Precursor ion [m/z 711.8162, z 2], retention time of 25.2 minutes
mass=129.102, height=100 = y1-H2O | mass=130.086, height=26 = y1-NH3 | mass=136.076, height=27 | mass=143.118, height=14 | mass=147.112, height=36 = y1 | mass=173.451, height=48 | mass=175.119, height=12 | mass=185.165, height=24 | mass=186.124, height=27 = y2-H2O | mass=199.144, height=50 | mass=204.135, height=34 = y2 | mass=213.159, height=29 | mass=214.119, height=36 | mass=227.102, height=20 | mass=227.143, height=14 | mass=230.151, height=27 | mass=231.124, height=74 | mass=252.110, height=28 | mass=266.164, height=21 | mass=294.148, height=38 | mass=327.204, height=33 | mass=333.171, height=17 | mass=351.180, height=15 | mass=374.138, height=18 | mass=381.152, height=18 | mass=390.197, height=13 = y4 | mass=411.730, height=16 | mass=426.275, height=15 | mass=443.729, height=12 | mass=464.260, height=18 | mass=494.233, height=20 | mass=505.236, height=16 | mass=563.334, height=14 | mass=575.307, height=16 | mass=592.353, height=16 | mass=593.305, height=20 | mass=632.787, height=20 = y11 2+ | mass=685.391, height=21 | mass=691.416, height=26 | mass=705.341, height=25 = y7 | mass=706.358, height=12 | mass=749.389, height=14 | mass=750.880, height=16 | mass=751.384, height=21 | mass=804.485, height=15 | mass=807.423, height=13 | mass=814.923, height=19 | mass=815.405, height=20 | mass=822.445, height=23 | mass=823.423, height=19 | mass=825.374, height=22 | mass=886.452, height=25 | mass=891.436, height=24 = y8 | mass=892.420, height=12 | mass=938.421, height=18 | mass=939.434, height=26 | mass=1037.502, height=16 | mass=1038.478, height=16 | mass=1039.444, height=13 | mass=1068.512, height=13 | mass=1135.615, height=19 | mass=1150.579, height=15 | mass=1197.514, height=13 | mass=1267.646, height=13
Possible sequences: {"ASPEM[Oxidation]WTVDAN[Deamidated]GK": "70%", "anything else": "30%"}
Precursor neutral mass: 1421.618 Da

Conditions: The sample under study is from Fusobacterium nucleatum subsp. nucleatum ATCC 23726. Conditions of this sample: strain: ATCC 23726. Peptides were produced with trypsin as the protease. Fragment spectra were generated by HCD and measured on Orbitrap Fusion.